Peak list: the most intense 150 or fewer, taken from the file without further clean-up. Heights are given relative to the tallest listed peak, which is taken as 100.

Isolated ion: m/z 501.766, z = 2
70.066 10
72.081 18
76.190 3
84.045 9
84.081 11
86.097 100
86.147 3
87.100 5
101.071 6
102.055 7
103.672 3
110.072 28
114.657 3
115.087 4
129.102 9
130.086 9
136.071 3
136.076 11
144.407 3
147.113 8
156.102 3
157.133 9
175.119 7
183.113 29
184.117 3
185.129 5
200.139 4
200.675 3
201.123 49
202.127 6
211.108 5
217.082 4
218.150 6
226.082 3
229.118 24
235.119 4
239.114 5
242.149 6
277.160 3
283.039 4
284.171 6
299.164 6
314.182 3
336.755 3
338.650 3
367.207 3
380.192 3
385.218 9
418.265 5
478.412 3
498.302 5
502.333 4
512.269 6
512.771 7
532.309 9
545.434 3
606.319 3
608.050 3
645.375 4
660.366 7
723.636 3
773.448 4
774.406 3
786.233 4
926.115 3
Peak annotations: [(147.113, "y1"), (284.171, "y2"), (385.218, "y3"), (498.302, "y4"), (645.375, "y5"), (774.406, "y6"), (229.118, "b2"), (129.102, "y1-H2O"), (130.086, "y1-NH3"), (367.207, "y3-H2O"), (314.182, "y5-H2O^2+"), (211.108, "b2-H2O"), (201.123, "a2"), (239.114, "int TH"), (84.045, "imm E-H2O"), (84.081, "imm K-NH3"), (86.097, "imm L/I"), (102.055, "imm E"), (110.072, "imm H"), (87.100, "imm L/I iso1"), (202.127, "a2 iso1")]
Leading candidate: LDEFITHK - 99%
Monoisotopic mass: 1001.5182 Da; Matched intensity: 57%; Cleavages seen: 6 of 7; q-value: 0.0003; Source protein: Alcohol dehydrogenase 1-like (LOC115566408, A0A671WYC0); Protein positions: 374-381; Measured neutral mass: 1001.517 Da

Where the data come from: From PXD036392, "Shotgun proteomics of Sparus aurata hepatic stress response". The specimen is from Sparus aurata. Sample conditions: material: liver; trial: overcrowding; time: 54 days. Enzymatic digestion was performed using trypsin. Mass spectrometer: Q Exactive.